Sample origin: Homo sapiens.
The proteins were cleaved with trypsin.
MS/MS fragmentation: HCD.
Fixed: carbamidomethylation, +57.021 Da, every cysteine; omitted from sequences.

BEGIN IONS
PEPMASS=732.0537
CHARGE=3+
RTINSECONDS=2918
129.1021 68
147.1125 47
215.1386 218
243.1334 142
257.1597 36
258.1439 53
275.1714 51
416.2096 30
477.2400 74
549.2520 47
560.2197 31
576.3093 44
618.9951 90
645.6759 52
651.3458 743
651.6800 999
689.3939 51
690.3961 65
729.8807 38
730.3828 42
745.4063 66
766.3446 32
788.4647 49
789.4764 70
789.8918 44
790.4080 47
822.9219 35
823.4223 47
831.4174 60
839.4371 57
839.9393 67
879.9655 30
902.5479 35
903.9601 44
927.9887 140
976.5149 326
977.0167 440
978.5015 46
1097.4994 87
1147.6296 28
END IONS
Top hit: LEPPLWHAEFTKEELVQK
Match probability: 0.90
Modified residues: none
Theoretical neutral mass: 2193.1470 Da
Measured neutral mass: 2193.139 Da
Marked peaks: 129.1021 -> y1-H2O+, 147.1125 -> y1+, 215.1386 -> a2+, 243.1334 -> b2+, 257.1597 -> y2-H2O+, 258.1439 -> y2-NH3+, 275.1714 -> y2+, 618.9951 -> y15+++, 651.3458 -> y16+++, 651.6800 -> y16+++ 13C, 729.8807 -> y12++, 730.3828 -> y12++ 13C, 745.4063 -> y6+, 789.8918 -> b13++, 822.9219 -> y13++, 823.4223 -> y13++ 13C, 927.9887 -> y15++, 976.5149 -> y16++, 977.0167 -> y16++ 13C